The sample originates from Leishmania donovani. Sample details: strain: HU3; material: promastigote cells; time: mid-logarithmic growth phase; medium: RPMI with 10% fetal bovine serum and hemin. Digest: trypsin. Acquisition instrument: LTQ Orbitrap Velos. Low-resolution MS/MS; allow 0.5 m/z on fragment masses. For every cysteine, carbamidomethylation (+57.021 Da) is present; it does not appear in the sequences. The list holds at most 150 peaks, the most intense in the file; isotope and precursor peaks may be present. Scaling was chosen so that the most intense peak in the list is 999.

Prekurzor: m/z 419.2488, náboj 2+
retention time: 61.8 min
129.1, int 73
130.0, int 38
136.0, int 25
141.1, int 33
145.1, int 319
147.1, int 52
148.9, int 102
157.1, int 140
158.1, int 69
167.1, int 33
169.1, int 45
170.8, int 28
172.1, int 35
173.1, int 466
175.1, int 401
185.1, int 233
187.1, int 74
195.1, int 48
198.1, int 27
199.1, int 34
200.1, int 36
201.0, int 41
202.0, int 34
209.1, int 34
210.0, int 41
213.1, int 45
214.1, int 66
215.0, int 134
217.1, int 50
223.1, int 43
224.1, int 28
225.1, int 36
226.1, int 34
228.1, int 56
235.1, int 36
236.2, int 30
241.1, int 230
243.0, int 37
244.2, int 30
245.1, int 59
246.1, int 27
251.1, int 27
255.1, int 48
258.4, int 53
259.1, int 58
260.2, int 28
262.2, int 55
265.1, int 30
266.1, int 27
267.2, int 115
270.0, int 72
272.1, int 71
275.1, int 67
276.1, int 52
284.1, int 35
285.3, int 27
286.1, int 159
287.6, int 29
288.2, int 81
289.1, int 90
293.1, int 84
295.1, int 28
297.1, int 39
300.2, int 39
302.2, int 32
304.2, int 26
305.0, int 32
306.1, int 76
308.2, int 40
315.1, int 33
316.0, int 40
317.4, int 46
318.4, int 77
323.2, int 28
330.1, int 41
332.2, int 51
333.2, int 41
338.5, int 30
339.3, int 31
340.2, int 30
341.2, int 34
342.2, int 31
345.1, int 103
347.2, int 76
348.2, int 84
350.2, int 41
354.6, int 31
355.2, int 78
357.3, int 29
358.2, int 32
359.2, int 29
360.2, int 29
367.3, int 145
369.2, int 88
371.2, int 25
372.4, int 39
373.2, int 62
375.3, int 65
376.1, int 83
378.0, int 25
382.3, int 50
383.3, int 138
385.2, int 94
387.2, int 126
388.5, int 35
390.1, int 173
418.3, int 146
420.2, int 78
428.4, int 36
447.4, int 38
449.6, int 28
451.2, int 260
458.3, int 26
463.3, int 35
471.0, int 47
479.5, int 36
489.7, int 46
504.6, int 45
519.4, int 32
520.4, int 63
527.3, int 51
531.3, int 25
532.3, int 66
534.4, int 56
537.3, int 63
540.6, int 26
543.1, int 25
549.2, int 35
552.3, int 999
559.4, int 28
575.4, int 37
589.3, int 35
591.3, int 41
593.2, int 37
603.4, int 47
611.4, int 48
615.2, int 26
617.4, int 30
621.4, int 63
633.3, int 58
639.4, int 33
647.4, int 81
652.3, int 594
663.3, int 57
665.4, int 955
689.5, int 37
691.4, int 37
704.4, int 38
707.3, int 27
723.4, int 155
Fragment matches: 175.1 (y1), 288.2 (y2), 451.2 (y3), 552.3 (y4), 665.4 (y5), 173.1 (b2), 286.1 (b3), 387.2 (b4), 157.1 (y1-H2O), 369.2 (b4-H2O), 145.1 (a2), 136.0 (immonium Y)
Putative IDs:
1. TAITYIR [0.99]
Molecular formula: C38H64N10O11 | Precursor mass error: +8.9 ppm | Share of listed intensity explained: 34% | Cleavages seen: 5 of 6 | Observed mass: 836.483 Da | Order not shown by the fragments: T1-A2